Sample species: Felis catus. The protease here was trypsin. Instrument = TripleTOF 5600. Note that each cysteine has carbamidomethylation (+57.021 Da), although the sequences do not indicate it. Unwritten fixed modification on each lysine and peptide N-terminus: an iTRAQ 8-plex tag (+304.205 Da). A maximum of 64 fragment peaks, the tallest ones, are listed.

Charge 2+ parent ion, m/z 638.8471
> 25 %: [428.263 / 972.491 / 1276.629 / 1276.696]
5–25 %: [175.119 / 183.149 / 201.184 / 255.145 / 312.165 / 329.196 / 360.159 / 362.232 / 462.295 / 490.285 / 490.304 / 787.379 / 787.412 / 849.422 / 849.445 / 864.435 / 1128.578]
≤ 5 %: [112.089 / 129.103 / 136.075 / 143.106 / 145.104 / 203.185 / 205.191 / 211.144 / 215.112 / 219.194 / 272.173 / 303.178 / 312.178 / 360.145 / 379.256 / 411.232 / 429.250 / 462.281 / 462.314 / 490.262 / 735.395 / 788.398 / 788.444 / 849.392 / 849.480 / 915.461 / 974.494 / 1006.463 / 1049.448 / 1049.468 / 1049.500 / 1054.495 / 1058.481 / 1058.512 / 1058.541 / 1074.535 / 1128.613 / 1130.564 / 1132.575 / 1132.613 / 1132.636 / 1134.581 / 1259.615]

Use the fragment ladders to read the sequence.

Since the precursor at m/z 638.8471 has charge 2+, its neutral mass is 1275.680 Da.

Stepping through the y ions from the C-terminus, beginning from water plus a proton (19.018):
y1 175.119: +156.101 = R
y2 272.173: +97.054 = P
y3 329.196: +57.023 = G
y4 428.263: +99.067 = V
y? 787.412: +359.149 = a gap that this step does not resolve
y? 915.461: +128.049 = Q
Step from the final y ion to the whole peptide (MH+): 361.23 = G with the terminal +304.21

b series (read from the N-terminus; start 1.007, a proton):
b1 362.232: +361.225 = G with the terminal +304.21
b2 490.285: +128.053 = Q
b? 849.445: +359.160 = a gap that this step does not resolve

Partial sequence: GQ{359.160}VGPR.

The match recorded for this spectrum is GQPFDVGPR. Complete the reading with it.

359.160 = PFD (calculated 359.148)
Calculated mass 1275.688 Da; observed 1275.680 Da.

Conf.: secure
Peak labels: y1 at 175.119, y2-NH3 at 255.145, y2 at 272.173, y3-NH3 at 312.165, y3 at 329.196, internal PFD at 360.159, b1 at 362.232, y4-NH3 at 411.232, y4 at 428.263, a2 at 462.295, b2 at 490.285, y7 at 787.412, b5 at 849.445, y8 at 915.461, precursor at 1276.696